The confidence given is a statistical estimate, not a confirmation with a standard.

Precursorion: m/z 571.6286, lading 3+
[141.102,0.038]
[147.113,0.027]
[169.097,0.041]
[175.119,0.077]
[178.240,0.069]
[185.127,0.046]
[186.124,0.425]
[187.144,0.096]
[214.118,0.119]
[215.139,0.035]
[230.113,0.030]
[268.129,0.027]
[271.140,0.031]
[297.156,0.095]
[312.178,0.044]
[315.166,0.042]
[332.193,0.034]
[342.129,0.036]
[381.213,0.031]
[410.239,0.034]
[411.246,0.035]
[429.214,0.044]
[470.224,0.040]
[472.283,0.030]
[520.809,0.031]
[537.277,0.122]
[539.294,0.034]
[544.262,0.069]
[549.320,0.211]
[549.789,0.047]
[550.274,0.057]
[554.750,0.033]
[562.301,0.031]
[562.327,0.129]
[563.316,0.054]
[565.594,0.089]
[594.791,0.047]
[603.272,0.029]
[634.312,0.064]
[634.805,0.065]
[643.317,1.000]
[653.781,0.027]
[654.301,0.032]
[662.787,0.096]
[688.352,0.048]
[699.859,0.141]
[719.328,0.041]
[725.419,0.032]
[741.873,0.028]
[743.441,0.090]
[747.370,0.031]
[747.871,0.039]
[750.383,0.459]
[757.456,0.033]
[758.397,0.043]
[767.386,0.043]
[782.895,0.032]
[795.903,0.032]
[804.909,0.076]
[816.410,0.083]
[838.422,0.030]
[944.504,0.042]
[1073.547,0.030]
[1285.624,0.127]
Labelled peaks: 175.119 (y1), 312.178 (y2), 411.246 (y3), 688.352 (y5), 816.410 (y6), 944.504 (y7), 1073.547 (y8), 537.277 (y8++), 594.791 (y9++), 1285.624 (y10), 643.317 (y10++), 699.859 (y11++), 750.383 (y12++), 214.118 (b2), 315.166 (b3), 634.312 (y10-H2O++), 634.805 (y10-NH3++), 741.873 (y12-NH3++), 297.156 (b3-H2O), 410.239 (b4-H2O), 186.124 (a2), 187.144 (internal-TL-CO), 215.139 (internal-TL), 342.129 (internal-PDE), 470.224 (internal-PDEK)
Likeliest peptide: NVTLPDEKQNYVHR [99%]
Modified residues: none | Chemical formula: C74H117N23O24 | Error: -0.1 ppm | Cleavages seen: 11 of 13 | Protein: ATP-dependent RNA helicase DDX1 (DDX1, Q92499)

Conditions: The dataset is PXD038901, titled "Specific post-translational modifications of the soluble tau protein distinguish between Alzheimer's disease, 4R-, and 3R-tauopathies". The sample analysed here came from Homo sapiens. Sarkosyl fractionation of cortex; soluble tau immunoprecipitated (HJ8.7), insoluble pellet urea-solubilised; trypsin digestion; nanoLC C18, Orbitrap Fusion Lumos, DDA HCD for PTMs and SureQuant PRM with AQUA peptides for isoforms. Experimental condition: material: post mortem brain cortex. The protease used was trypsin. Fragmentation was carried out by HCD, with Orbitrap Fusion Lumos as the instrument.